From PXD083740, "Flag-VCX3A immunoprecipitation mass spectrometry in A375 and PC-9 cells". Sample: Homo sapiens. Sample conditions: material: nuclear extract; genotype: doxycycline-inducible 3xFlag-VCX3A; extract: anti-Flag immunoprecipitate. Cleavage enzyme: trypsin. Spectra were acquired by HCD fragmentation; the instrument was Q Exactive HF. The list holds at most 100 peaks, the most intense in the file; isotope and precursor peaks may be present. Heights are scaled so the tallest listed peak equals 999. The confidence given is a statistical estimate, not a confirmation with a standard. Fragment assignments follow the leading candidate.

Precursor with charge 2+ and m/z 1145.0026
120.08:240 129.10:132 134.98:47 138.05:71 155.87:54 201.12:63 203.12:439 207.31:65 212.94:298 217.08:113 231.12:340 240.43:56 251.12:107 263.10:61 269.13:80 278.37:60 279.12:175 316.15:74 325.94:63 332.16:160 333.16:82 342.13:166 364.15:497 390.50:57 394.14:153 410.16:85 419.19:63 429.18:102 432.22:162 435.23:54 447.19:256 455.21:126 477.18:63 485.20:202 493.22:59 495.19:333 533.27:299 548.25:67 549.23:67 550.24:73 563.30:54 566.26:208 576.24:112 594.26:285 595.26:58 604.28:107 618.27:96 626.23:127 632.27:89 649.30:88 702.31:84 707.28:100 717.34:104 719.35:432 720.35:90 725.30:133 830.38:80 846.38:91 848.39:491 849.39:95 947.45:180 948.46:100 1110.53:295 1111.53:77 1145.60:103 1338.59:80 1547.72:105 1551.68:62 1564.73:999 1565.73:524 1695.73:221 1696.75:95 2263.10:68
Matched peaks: 1564.73 is y13, 1565.73 is y13 isotope, 364.15 is int. TDF, 848.39 is y7, 203.12 is a2, 719.35 is y6, 231.12 is b2, 495.19 is int. TDFM, 533.27 is y5, 1110.53 is y9, 594.26 is b5, 447.19 is b4, 120.08 is imm. F, 566.26 is a5, 947.45 is y8, 279.12 is int. FM, 342.13 is int. PED, 432.22 is y4, 332.16 is b3, 394.14 is int. DFM, 725.30 is b6, 129.10 is y1-H2O, 455.21 is int. PEDI, 217.08 is int. TD, 576.24 is b5-H2O, 251.12 is int. FM-CO, 1547.72 is y13-NH3, 717.34 is int. PEDIYV, 429.18 is b4-H2O, 707.28 is b6-H2O, 948.46 is y8 isotope, 618.27 is int. PEDIY, 849.39 is y7 isotope, 720.35 is y6 isotope, 702.31 is y6-NH3, 830.38 is y7-H2O, 1111.53 is y9 isotope, 316.15 is int. VTD, 201.12 is int. VT, 263.10 is int. DF, 595.26 is b5 isotope
Peptide call: MVTDFMPEDIYVEWTNNGK, very likely, 90%
Share of listed intensity explained: 75%
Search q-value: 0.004
Specificity: one end was not made by the enzyme
Residues whose order the peaks leave open: M1-V2, P7-I10, N16-K19